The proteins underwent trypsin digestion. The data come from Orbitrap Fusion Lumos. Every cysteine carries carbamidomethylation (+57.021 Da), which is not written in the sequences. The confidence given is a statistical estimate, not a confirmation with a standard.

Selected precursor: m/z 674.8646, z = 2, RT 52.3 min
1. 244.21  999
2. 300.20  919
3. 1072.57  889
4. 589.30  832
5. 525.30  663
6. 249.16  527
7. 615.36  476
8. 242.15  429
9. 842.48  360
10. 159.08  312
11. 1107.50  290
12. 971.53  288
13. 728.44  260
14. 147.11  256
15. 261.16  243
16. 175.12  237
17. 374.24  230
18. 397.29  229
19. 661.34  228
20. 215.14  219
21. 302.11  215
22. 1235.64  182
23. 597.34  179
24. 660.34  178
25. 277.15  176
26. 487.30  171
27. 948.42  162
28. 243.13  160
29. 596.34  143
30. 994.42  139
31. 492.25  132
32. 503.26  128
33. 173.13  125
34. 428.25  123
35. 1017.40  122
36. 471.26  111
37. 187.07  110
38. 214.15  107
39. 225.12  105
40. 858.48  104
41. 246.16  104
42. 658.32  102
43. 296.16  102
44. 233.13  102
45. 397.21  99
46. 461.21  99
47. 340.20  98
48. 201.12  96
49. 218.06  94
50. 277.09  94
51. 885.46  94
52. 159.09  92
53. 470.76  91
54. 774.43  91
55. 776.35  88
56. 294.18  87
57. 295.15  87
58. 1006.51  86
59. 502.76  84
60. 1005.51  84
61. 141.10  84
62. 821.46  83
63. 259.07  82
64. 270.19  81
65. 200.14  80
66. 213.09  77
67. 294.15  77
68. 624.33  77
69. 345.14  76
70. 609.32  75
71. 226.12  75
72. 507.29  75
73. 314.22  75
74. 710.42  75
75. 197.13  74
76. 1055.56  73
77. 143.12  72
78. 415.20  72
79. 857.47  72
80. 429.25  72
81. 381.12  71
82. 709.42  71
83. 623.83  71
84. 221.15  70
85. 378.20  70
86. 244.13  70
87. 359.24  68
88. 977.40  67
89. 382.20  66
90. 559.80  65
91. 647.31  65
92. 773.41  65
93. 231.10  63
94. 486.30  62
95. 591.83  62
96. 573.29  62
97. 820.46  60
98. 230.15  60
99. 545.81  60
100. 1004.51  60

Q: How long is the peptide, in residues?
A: Peptide length = 11 residues.

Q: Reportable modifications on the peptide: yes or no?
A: No reportable modification.

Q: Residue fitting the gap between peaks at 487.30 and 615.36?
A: The spacing of 128.06 matches glutamine (Q), whose residue mass is 128.06.

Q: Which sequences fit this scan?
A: IYTENIQQIAR (secure)

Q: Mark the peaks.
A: 175.12 (y1); 246.16 (y2); 359.24 (y3); 487.30 (y4); 615.36 (y5); 728.44 (y6); 842.48 (y7); 971.53 (y8); 1072.57 (y9); 1235.64 (y10); 277.15 (b2); 378.20 (b3); 609.32 (y10-H2O²⁺); 249.16 (a2); 345.14 (internal TEN)

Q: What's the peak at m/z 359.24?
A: The m/z 359.24 peak is y3, meaning the last 3 residues (IAR), charge 1+.

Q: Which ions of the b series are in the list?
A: b2 and b3.

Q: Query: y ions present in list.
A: y1, y2, y3, y4, y5, y6, y7, y8, y9 and y10.